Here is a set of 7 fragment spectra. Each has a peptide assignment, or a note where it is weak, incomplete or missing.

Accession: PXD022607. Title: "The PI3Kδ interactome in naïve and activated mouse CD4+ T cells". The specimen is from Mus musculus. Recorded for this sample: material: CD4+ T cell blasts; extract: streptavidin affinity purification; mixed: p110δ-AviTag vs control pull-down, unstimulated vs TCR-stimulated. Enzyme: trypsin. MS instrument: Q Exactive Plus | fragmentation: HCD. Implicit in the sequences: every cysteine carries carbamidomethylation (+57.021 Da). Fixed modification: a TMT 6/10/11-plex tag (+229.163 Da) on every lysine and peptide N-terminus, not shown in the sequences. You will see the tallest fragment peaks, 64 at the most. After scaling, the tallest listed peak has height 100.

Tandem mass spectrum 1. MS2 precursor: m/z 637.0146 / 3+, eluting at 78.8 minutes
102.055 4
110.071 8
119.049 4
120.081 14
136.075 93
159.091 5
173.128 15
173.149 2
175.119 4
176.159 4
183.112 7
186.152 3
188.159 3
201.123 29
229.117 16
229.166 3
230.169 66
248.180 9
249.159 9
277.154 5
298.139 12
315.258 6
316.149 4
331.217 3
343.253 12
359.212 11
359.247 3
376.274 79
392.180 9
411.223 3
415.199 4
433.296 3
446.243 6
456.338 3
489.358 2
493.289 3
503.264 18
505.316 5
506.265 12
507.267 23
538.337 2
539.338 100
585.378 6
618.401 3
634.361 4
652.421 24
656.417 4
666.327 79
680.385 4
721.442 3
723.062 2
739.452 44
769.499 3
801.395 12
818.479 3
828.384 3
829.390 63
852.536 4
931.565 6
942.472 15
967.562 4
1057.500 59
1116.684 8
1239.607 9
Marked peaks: y1+ (376.274); y2+ (539.338); y3+ (652.421); y4+ (739.452); y5+ (852.536); y6+ (967.562); b1+ (359.212); b2+ (446.243); b3+ (503.264); b4+ (666.327); b5+ (829.390); b6+ (942.472); b7+ (1057.500); y1-NH3+ (359.247); y4-H2O+ (721.442); b9-H2O+ (1239.607); a1+ (331.217); a5+ (801.395); int. IS-CO (173.128); int. IS-H2O (183.112); int. IS (201.123); int. LD (229.117); int. YL-CO (249.159); int. YL (277.154); int. DIS-H2O (298.139); int. DIS (316.149); int. YLD (392.180); imm(E) (102.055); imm(Y) (136.075); intact tag (230.169)
Interpretation: ESGYYLDISLYK - confident, 99%
Elemental formula: C84[13C]8H139N15[15N]2O26
Intensity explained: 82%
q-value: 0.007
Termini: one end was not made by the enzyme

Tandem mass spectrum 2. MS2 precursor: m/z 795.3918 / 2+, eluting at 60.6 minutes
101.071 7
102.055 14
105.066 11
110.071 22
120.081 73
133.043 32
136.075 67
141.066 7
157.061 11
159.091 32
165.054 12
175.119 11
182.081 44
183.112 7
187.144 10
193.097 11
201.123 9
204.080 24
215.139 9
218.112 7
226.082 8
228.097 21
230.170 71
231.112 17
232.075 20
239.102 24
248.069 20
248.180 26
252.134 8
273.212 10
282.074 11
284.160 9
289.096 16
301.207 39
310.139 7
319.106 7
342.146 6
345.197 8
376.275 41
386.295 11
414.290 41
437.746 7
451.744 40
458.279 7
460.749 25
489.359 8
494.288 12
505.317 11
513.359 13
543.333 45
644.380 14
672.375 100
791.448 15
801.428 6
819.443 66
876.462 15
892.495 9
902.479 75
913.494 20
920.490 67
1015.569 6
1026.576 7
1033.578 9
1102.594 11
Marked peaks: y1+ (182.081); y2+ (239.102); y3+ (310.139); b1+ (301.207); b2+ (414.290); b3+ (543.333); b4+ (672.375); b5+ (819.443); b6+ (920.490); b7+ (1033.578); b5-H2O+ (801.428); b6-H2O+ (902.479); b7-H2O+ (1015.569); b8-H2O+ (1102.594); a1+ (273.212); a2+ (386.295); a4+ (644.380); a5+ (791.448); a6+ (892.495); int. LS-H2O (183.112); int. TL-CO (187.144); int. LS (201.123); int. CA-CO (204.080); int. TL (215.139); int. CA (232.075); int. SC (248.069); int. CAG (289.096); int. SCA (319.106); imm(E) (102.055); imm(F) (120.081); imm(C(cam)) (133.043); imm(Y) (136.075); intact tag (230.170)
Interpretation: AIEEFTLSCAGY - confident, 99%
Elemental formula: C68[13C]4H109N14[15N]O23S
Intensity explained: 68%
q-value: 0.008
Termini: one end was not made by the enzyme

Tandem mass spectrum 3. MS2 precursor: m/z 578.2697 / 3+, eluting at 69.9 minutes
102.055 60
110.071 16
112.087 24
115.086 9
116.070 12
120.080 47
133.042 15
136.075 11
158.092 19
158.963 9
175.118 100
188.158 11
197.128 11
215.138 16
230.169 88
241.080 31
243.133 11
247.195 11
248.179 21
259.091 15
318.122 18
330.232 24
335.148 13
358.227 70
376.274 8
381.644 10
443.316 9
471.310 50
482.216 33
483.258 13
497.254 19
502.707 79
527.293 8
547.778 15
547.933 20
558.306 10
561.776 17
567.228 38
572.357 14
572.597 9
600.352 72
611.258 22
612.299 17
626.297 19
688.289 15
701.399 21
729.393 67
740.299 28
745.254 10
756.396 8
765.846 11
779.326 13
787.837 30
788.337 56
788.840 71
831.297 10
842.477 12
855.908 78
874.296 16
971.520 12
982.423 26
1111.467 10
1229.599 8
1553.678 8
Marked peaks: y1+ (175.118); y2+ (335.148); y3+ (482.216); y4+ (611.258); y5+ (740.299); y7++ (502.707); y8++ (567.228); y10++ (688.289); b1+ (358.227); b2+ (471.310); b3+ (600.352); b4+ (729.393); b5+ (842.477); y1-NH3+ (158.092); y2-NH3+ (318.122); y6-NH3+ (874.296); a1+ (330.232); a2+ (443.316); a3+ (572.357); a4+ (701.399); prec-NH3+++ (572.597); int. LE-CO (215.138); int. EE-H2O (241.080); int. LE (243.133); int. EE (259.091); imm(E) (102.055); imm(R-NH3) (112.087); imm(F) (120.080); imm(C(cam)) (133.042); intact tag (230.169)
Interpretation: QLEELEEEFCR with a sodium ion in place of a proton (+21.982 Da); the site is not settled - fairly confident, 90%

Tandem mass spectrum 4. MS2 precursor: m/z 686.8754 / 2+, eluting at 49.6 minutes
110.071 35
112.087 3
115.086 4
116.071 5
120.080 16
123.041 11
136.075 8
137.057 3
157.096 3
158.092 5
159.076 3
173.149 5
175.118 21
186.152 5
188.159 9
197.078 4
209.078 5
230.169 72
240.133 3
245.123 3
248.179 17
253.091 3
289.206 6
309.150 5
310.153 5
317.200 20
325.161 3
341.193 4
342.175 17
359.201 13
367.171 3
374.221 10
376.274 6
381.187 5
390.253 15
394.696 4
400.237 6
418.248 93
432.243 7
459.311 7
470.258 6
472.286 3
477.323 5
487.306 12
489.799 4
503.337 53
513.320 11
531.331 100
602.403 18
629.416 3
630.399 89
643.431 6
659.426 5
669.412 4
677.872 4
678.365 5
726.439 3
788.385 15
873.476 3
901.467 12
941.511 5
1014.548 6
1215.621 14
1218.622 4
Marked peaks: y1+ (175.118); y3+ (359.201); y4+ (472.286); y8+ (941.511); b1+ (432.243); b4+ (788.385); b5+ (901.467); b6+ (1014.548); y1-NH3+ (158.092); y2-NH3+ (245.123); y3-H2O+ (341.193); y3-NH3+ (342.175); a5+ (873.476); prec-H2O++ (677.872); prec-NH3++ (678.365); imm(R-NH3) (112.087); intact tag (230.169)
Interpretation: W(+15.99)QNNLLPSR - tentative, 40%

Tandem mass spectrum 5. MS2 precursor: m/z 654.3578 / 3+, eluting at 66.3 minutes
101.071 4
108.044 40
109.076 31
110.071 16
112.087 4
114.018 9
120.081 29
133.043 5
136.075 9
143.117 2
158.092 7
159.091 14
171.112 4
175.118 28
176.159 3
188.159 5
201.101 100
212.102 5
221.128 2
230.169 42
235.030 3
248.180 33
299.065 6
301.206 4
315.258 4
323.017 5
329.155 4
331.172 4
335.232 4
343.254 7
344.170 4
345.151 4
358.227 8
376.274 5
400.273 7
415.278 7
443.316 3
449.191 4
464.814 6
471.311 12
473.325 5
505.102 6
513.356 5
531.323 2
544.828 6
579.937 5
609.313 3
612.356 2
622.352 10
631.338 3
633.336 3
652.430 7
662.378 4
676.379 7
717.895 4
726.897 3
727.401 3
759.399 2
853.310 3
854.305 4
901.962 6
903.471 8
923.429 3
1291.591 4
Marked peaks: y1+ (175.118); y4+ (609.313); y7+ (923.429); y11+ (1291.591); b1+ (343.254); b2+ (400.273); b3+ (513.356); b4++ (335.232); b11++ (676.379); b12++ (726.897); y1-NH3+ (158.092); y2-NH3+ (344.170); b4-NH3+ (652.430); b12-H2O++ (717.895); a1+ (315.258); imm(Q) (101.071); imm(R-NH3) (112.087); imm(F) (120.081); imm(W) (159.091); intact tag (230.169); b12++ isotope (727.401)
Interpretation: LGIRPPSSGQETFWR with an M+1 precursor - confident, 99%
Elemental formula: C86[13C]4H139N24[15N]O24
Intensity explained: 32%
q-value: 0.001

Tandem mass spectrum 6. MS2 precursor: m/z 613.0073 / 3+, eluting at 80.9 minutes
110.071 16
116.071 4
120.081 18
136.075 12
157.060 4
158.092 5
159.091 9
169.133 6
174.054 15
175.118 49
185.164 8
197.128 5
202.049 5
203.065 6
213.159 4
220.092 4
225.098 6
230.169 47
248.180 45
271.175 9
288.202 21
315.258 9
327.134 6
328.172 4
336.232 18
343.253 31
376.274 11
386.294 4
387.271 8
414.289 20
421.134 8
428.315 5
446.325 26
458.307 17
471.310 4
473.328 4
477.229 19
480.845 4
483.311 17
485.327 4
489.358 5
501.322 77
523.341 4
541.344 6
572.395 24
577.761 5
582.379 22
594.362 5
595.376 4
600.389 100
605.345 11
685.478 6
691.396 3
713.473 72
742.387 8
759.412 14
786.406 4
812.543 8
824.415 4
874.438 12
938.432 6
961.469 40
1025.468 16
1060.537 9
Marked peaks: y1+ (175.118); y2+ (288.202); y3+ (387.271); y4+ (458.307); y5+ (605.345); y7+ (938.432); y8+ (1025.468); b1+ (343.253); b2+ (414.289); b3+ (501.322); b4+ (600.389); b5+ (713.473); b6+ (812.543); y1-NH3+ (158.092); y2-NH3+ (271.175); y5-CH4SO+ (541.344); y6-CH4SO+ (759.412); y7-CH4SO+ (874.438); y8-CH4SO+ (961.469); y9-CH4SO+ (1060.537); b3-H2O+ (483.311); b4-H2O+ (582.379); a1+ (315.258); a2+ (386.294); a3+ (473.328); a4+ (572.395); a5+ (685.478); int. VL-CO (185.164); int. SD (203.065); int. VL (213.159); int. SDW(+31.99) (421.134); imm(W) (159.091); intact tag (230.169)
Interpretation: LASVLVSDW(+31.99)M(+15.99)AVIR - fairly confident, 90%
Elemental formula: C79[13C]4H138N19[15N]O24S
Intensity explained: 71%
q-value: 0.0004

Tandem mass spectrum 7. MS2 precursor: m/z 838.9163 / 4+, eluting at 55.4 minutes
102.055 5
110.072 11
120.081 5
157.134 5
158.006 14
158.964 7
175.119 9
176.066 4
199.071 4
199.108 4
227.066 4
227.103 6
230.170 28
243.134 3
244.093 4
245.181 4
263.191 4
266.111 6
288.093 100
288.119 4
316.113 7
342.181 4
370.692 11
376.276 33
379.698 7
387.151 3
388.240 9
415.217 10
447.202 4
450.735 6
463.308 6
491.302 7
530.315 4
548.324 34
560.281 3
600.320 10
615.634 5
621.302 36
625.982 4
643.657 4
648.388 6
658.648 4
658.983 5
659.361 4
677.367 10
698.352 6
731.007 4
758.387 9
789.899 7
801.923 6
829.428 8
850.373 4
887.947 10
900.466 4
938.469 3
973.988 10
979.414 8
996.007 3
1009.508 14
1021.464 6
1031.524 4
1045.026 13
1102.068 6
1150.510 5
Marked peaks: y1+ (376.276); y2+ (491.302); y3+ (548.324); y4+ (677.367); y7+ (1021.464); y8+ (1150.510); b2+ (388.240); b4+ (600.320); b6+ (758.387); b7+ (829.428); b8+ (900.466); b12++ (801.923); b14++ (887.947); b15++ (938.469); b16++ (973.988); b17++ (1009.508); b18++ (1045.026); y3-H2O+ (530.315); y4-H2O+ (659.361); int. ASE (288.119); imm(E) (102.055); intact tag (230.170)
Interpretation: GTPDTGAASEEKGDTAAALEDDNEGDK with an M+1 precursor - fairly confident, 90%
Elemental formula: C129[13C]12H226N33[15N]3O57
Intensity explained: 39%
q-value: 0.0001